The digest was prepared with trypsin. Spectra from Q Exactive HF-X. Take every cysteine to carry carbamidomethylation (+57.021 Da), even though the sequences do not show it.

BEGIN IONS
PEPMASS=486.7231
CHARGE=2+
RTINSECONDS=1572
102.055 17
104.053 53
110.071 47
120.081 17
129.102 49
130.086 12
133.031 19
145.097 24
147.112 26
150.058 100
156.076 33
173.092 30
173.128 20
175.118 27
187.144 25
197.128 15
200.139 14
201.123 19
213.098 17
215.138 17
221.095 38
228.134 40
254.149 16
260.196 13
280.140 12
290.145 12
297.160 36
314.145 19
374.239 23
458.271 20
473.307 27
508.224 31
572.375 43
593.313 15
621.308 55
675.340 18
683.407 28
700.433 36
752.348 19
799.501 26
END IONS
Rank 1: AAHNNLMAM
Assignment confidence: almost certain
Also possible: -
Formula: C39H65N13O12S2 | Calculated monoisotopic mass: 971.4317 Da | Precursor mass error: -0.1 ppm | Matched intensity: 33% | Cleavages seen: 5 of 8 | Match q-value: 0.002 | Termini: one end was not made by the enzyme | Order not shown by the fragments: A1-H3
Peak labels: {"y1": 150.06, "b6": 621.31, "imm M": 104.05, "imm H": 110.07, "y2": 221.10, "b5": 508.22, "b7": 752.35, "a6": 593.31, "b3": 280.14}